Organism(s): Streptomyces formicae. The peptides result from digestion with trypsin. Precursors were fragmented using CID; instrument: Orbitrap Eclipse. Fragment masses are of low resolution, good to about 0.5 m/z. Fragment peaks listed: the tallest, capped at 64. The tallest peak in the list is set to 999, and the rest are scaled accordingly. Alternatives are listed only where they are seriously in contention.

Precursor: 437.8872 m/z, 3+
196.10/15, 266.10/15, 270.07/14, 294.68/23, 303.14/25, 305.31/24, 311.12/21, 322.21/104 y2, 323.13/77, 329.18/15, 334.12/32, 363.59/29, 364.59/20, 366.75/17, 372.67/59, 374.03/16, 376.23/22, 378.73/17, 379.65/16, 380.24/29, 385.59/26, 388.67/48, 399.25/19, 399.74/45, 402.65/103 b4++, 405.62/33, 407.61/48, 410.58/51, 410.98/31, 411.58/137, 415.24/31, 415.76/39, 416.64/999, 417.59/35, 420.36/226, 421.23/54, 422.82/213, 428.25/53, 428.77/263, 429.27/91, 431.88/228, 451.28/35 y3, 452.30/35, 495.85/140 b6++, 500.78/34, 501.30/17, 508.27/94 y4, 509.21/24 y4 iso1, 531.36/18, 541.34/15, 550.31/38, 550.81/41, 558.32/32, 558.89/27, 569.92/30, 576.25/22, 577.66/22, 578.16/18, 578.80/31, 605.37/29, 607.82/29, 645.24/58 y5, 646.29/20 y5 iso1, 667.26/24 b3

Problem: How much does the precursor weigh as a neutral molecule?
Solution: With 1.00728 as the proton mass, (m/z − 1.00728) × 3 = 1310.640 Da.

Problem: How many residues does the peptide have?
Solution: Peptide length = 8 residues.

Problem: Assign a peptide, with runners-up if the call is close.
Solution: (tmtpro)-M(ox)NTHGEFR (high, 95%)